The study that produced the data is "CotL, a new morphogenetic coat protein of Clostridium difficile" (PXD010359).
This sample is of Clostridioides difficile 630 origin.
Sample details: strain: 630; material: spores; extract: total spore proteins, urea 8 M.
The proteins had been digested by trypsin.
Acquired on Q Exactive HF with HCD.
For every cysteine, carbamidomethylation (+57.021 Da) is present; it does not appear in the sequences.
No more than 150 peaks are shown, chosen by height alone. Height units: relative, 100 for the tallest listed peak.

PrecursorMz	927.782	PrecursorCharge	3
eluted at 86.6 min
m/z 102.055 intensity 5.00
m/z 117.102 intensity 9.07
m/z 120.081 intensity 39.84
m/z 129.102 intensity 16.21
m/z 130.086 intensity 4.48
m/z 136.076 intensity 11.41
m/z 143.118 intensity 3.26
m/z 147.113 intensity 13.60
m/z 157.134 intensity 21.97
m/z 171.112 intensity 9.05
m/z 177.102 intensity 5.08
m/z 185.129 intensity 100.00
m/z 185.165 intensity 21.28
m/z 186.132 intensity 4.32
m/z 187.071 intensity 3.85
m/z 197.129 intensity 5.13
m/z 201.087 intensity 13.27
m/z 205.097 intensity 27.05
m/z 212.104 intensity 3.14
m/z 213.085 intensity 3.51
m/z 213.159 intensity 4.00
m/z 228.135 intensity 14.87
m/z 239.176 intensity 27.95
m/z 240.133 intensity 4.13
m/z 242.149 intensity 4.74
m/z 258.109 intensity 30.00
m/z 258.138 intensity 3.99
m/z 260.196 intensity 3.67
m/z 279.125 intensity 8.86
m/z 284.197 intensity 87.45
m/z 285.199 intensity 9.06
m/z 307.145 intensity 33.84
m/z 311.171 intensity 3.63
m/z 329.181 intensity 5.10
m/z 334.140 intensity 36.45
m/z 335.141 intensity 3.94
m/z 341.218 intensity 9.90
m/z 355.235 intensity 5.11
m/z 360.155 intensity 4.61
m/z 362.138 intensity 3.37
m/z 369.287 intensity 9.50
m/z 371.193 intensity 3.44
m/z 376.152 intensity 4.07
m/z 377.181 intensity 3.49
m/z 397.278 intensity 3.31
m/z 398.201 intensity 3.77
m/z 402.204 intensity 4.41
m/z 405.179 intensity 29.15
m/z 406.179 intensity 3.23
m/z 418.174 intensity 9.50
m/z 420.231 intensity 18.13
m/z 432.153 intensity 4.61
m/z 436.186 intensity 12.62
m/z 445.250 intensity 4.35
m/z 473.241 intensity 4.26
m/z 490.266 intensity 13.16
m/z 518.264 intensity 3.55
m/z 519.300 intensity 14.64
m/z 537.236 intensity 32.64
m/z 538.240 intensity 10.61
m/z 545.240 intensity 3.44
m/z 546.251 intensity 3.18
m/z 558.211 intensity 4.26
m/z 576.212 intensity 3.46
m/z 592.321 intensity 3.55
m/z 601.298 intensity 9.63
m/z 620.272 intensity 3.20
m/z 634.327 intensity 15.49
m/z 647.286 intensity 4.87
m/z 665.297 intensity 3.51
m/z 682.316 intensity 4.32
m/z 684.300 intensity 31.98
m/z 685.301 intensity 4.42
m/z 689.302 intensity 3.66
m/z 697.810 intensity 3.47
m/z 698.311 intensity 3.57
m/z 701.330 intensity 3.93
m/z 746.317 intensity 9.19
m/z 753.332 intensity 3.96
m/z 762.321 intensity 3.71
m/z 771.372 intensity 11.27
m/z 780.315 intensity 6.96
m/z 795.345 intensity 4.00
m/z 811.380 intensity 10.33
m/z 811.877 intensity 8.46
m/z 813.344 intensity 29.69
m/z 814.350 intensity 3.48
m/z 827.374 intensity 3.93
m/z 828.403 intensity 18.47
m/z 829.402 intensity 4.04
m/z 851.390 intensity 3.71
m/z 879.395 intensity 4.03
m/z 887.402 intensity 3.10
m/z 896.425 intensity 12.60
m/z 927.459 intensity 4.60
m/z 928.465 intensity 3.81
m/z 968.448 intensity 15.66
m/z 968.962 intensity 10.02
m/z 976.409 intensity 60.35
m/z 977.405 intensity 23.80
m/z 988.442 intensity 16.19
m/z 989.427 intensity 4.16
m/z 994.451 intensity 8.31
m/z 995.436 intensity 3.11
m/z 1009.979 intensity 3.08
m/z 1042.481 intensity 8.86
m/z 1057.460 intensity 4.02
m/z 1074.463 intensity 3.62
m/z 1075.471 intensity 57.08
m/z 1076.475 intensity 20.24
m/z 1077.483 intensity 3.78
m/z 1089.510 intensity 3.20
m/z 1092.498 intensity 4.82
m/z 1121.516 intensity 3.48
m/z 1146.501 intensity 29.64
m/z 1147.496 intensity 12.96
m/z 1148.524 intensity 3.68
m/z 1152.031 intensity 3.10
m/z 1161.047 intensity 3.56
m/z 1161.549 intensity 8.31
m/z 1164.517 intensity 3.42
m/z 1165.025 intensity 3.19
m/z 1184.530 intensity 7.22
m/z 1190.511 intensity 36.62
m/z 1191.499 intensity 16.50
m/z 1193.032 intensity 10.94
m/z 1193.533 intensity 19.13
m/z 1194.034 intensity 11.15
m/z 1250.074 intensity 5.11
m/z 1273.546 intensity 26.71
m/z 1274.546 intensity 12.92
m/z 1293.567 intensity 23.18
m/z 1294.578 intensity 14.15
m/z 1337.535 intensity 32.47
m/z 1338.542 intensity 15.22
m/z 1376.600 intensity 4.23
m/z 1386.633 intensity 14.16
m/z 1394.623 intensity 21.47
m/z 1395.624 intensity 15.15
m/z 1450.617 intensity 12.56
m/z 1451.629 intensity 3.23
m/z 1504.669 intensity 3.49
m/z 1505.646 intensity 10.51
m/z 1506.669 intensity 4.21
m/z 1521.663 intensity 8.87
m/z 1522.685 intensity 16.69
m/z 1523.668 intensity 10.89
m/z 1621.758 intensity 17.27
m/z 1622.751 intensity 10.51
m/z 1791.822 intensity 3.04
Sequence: LAVIGSGTM[Oxidation]GSGIVQTFASCGHDVCLK
Match confidence: 0.99
PTMs: oxidation on M9
Chemical formula: C117H193N33O39S3
Bond coverage: 21 of 26
From protein: 3-hydroxybutyryl-CoA dehydrogenase (hbd, P45364)
Protein positions: 3-29
Peaks accounted for:
imm. F: 120.081
y_1-H2O: 129.102
y_1-NH3: 130.086
internal AV-CO: 143.118
y_1: 147.113
a_2: 157.134
internal AV: 171.112
b_2: 185.129
internal VI-CO: 185.165
b_2 isotope: 186.132
internal VI: 213.159
internal VQ: 228.135
y_2: 260.196
b_3: 284.197
b_3 isotope: 285.199
internal VQT-H2O: 311.171
internal VQT: 329.181
internal IVQ: 341.218
a_4: 369.287
internal QTF: 377.181
b_4: 397.278
y_3: 420.231
y_4: 519.300
y_5: 634.327
y_11^2: 647.286
y_12-NH3^2: 689.302
y_12^2: 697.810
y_12^2 isotope: 698.311
y_13-NH3^2: 753.332
y_6: 771.372
y_14^2: 811.380
y_14^2 isotope: 811.877
y_7: 828.403
y_7 isotope: 829.402
y_16^2: 896.425
y_18^2: 968.448
y_8: 988.442
y_9-H2O: 1057.460
y_9: 1075.471
y_9 isotope: 1076.475
y_9 2nd isotope: 1077.483
y_20^2: 1092.498
y_10: 1146.501
y_10 isotope: 1147.496
y_22^2: 1164.517
y_22^2 isotope: 1165.025
y_23-NH3^2: 1184.530
y_23^2: 1193.032
y_23^2 isotope: 1193.533
y_23^2 2nd isotope: 1194.034
y_11: 1293.567
y_11 isotope: 1294.578
y_12-H2O: 1376.600
y_12: 1394.623
y_12 isotope: 1395.624
y_13-H2O: 1504.669
y_13-NH3: 1505.646
y_13: 1522.685
y_14: 1621.758
y_14 isotope: 1622.751
y_16: 1791.822
Likely co-fragmented peptide: FGEALM[Oxidation]DVYEFTECK, charge 2, m/z 927.90; its peaks: b_2 205.097, y_2 307.145, b_3 334.140, b_4 405.179, y_3 436.186, b_5 518.264, y_4 537.236, b_6 665.297, y_5 684.300, y_6 813.344, b_8 879.395, y_7 976.409, y_9 1190.511, y_10 1337.535, y_11 1450.617, y_12 1521.663